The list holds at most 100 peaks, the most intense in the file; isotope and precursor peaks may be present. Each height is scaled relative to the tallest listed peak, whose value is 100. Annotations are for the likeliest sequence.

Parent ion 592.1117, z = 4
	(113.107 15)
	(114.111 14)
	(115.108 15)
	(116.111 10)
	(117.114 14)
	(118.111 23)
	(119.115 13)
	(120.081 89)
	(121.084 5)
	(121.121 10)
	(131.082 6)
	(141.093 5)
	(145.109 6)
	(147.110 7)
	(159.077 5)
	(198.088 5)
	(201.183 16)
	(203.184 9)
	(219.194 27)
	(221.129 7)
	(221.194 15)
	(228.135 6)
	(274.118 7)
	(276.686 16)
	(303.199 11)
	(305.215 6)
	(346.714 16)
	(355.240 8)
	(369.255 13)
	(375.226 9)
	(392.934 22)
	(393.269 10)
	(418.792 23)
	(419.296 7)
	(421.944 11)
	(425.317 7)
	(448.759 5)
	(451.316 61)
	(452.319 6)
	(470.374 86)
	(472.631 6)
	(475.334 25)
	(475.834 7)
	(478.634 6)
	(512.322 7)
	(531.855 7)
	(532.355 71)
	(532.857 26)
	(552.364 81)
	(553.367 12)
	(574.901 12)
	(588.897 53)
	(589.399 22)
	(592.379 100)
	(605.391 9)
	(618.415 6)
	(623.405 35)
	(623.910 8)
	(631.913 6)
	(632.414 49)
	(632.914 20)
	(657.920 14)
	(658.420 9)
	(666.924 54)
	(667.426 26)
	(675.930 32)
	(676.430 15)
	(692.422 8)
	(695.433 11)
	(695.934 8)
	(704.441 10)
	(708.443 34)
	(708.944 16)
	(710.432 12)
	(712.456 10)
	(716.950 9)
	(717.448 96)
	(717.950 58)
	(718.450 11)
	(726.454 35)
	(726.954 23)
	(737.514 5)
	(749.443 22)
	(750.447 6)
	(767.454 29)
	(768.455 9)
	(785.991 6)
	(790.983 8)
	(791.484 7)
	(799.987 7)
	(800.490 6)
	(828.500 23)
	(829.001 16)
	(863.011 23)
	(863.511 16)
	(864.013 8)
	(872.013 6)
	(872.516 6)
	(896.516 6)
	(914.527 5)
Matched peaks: 113.107 -> tag reporter, 114.111 -> tag reporter, 115.108 -> tag reporter, 116.111 -> tag reporter, 117.114 -> tag reporter, 118.111 -> tag reporter, 119.115 -> tag reporter, 121.121 -> tag reporter, 131.082 -> SA-CO internal, 159.077 -> SA internal, 228.135 -> LN internal, 276.686 -> y(2) 2+, 303.199 -> y(3)-H2O 2+, 305.215 -> tag ion, 346.714 -> y(4)-H2O 2+, 369.255 -> b(1) 2+, 375.226 -> y(5)-H2O 2+, 418.792 -> b(2) 2+, 419.296 -> b(2) 2+ iso1, 448.759 -> y(6)-H2O 2+, 451.316 -> y(1), 452.319 -> y(1) iso1, 475.334 -> b(3) 2+, 475.834 -> b(3) 2+ iso1, 532.355 -> b(4) 2+, 532.857 -> b(4) 2+ iso1, 552.364 -> y(2), 553.367 -> y(2) iso1, 588.897 -> b(5) 2+, 589.399 -> b(5) 2+ iso1, 605.391 -> y(3)-H2O, 623.405 -> y(3), 632.414 -> b(6) 2+, 632.914 -> b(6) 2+ iso1, 666.924 -> b(7)-H2O 2+, 667.426 -> b(7)-H2O 2+ iso1, 675.930 -> b(7) 2+, 676.430 -> b(7) 2+ iso1, 692.422 -> y(4)-H2O, 710.432 -> y(4), 717.448 -> b(8)-H2O 2+, 717.950 -> b(8)-H2O 2+ iso1, 718.450 -> b(8)-H2O 2+ iso2, 726.454 -> b(8) 2+, 726.954 -> b(8) 2+ iso1, 737.514 -> b(1), 749.443 -> y(5)-H2O, 750.447 -> y(5)-H2O iso1, 767.454 -> y(5), 768.455 -> y(5) iso1, 790.983 -> b(9)-H2O 2+, 791.484 -> b(9)-H2O 2+ iso1, 799.987 -> b(9) 2+, 800.490 -> b(9) 2+ iso1, 828.500 -> b(10) 2+, 829.001 -> b(10) 2+ iso1, 863.011 -> b(11)-H2O 2+, 863.511 -> b(11)-H2O 2+ iso1, 864.013 -> b(11)-H2O 2+ iso2, 872.013 -> b(11) 2+, 872.516 -> b(11) 2+ iso1, 896.516 -> y(6)-H2O, 914.527 -> y(6)
Suggested sequence: [iTRAQ8plex]-K[iTRAQ8plex]VLNLSSTFGSATK[iTRAQ8plex], very high, 99%
Modified residues: an iTRAQ 8-plex tag on the N-terminus, an iTRAQ 8-plex tag on K1 and an iTRAQ 8-plex tag on K14 | Chemical formula: C85[13C]21H181N26[15N]3O30 | Theoretical neutral mass: 2364.4145 Da | Precursor mass error: +1.4 ppm | Share of listed intensity explained: 67% | Precursor neutral mass: 2364.418 Da | Order taken from the database: none

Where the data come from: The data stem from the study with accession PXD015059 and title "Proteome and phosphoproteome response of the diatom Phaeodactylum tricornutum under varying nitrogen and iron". Taxon: Phaeodactylum tricornutum. These spectra were measured on LTQ Orbitrap Velos.